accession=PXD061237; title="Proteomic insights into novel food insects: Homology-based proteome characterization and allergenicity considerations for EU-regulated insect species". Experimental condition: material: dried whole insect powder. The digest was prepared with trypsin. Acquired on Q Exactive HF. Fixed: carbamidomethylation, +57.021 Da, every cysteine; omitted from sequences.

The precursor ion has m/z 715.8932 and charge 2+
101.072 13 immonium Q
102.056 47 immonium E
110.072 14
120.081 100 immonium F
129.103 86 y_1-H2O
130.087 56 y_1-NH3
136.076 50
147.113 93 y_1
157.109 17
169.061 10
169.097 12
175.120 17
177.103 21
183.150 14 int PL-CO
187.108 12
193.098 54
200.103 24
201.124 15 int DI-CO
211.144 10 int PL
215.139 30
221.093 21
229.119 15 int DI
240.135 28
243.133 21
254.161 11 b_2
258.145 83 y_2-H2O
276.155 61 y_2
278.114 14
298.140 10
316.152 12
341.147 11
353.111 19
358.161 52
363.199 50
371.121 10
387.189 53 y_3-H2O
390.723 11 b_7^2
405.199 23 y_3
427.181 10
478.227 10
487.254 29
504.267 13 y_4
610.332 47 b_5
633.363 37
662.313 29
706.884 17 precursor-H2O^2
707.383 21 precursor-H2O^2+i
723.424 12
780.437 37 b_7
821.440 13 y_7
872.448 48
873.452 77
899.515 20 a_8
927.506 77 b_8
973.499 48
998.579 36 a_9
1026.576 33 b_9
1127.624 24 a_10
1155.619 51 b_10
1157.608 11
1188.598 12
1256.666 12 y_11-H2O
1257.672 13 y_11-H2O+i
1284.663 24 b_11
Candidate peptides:
- RPLQDIGFVEEK: confident
Chemical formula: C64H103N17O20
Monoisotopic mass: 1429.7565 Da
Intensity explained: 58%
Bond coverage: 7 of 11
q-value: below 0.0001
Protein match: PDZ and LIM domain protein Zasp (HERILL_LOCUS1273, A0A7R8UDJ3)
Further peaks fit a co-eluting peptide: IEDVTPIPSDSTR, 2+, precursor 715.37. Ions: 175.120 [y_1], 243.133 [b_2], 358.161 [b_3], 363.199 [y_3], 478.227 [y_4], 662.313 [y_6], 872.448 [y_8], 973.499 [y_9]